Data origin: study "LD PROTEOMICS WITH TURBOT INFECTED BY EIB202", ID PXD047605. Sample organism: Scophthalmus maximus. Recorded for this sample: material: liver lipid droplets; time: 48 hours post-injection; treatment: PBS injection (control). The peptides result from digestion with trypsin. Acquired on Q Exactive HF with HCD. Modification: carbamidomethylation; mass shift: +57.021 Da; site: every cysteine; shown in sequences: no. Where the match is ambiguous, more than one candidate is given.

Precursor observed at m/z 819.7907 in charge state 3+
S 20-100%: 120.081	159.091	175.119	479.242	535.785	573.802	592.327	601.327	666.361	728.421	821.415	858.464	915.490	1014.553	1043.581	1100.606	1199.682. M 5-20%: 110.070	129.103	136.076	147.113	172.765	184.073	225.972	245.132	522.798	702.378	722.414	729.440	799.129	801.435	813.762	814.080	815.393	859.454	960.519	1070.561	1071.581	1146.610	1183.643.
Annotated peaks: 110.070 -> immonium H; 120.081 -> immonium F; 175.119 -> y1; 479.242 -> b9^2; 535.785 -> b10^2; 592.327 -> b11^2; 601.327 -> y5; 702.378 -> y6; 858.464 -> y8; 915.490 -> y9; 1014.553 -> y10; 1070.561 -> b10; 1183.643 -> b11
Suggested sequence: PHPSDNPVLLLFLVGGVTPSELR
Chance of being right: 90%
PTMs: none; Formula: C113H181N29O32; Matched intensity: 49%; Cleavages seen: 9 of 22; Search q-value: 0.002; Neutral mass: 2456.350 Da; Residues the ladder does not order: P1-L9, F12-L13, G16-V17, P19-L22